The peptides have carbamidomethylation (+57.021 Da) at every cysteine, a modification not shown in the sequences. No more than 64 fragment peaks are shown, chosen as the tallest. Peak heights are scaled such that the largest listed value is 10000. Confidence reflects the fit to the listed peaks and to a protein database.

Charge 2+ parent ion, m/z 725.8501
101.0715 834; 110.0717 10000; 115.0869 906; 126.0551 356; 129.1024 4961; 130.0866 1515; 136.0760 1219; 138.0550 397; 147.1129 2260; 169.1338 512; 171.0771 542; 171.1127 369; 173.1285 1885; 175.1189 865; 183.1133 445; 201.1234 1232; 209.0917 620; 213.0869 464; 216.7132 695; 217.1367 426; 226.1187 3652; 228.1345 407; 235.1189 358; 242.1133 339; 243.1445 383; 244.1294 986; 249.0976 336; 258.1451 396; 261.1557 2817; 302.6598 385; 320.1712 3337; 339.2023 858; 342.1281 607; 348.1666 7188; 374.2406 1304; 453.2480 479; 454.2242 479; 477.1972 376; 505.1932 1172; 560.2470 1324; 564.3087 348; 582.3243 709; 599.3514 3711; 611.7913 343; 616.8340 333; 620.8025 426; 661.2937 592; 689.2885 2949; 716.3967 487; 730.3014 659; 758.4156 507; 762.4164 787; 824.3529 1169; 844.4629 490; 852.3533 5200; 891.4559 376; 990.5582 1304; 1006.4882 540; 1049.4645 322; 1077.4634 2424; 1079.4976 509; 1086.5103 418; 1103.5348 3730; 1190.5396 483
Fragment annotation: 101.0715 = immonium Q | 110.0717 = immonium H | 129.1024 = y1-H2O | 130.0866 = y1-NH3 | 136.0760 = immonium Y | 147.1129 = y1 | 183.1133 = a2 | 213.0869 = PD internal | 226.1187 = PQ internal | 228.1345 = LN internal | 235.1189 = HP internal | 243.1445 = y2-H2O | 244.1294 = y2-NH3 | 261.1557 = y2 | 320.1712 = a3 | 339.2023 = PQL internal | 342.1281 = PDE internal | 348.1666 = b3 | 374.2406 = y3 | 453.2480 = PQLN internal | 505.1932 = PDEY internal | 560.2470 = b5 | 582.3243 = y5-NH3 | 599.3514 = y5 | 611.7913 = y10-H2O²⁺ | 620.8025 = y10²⁺ | 661.2937 = a6 | 689.2885 = b6 | 730.3014 = PDEYPQ internal | 762.4164 = y6 | 824.3529 = a7 | 852.3533 = b7 | 891.4559 = y7 | 1006.4882 = y8 | 1049.4645 = a9 | 1077.4634 = b9 | 1086.5103 = y9-NH3 | 1103.5348 = y9 | 1190.5396 = b10
First choice: [-17.0265]-QVHPDEYPQLNK
Match probability: 99%
PTMs: cyclisation to pyroglutamate on the N-terminus
Monoisotopic mass: 1449.6888 Da
Precursor error: -2.2 ppm
Share of listed intensity explained: 83%
Bonds covered: 9 of 11
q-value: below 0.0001
From protein: threonine--tRNA ligase (EmuJ_000375800, A0A068Y0I8)
Protein positions: 182-193
Taxon: Echinococcus multilocularis
Precursor neutral mass: 1449.686 Da

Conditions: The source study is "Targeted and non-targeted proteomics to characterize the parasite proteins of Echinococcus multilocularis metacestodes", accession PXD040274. Species of origin: Echinococcus multilocularis. Sample details: material: metacestode vesicle tissue; method: nanoLC C18, Q Exactive, data-dependent label-free. Proteins were proteolysed with trypsin. Fragmentation: HCD.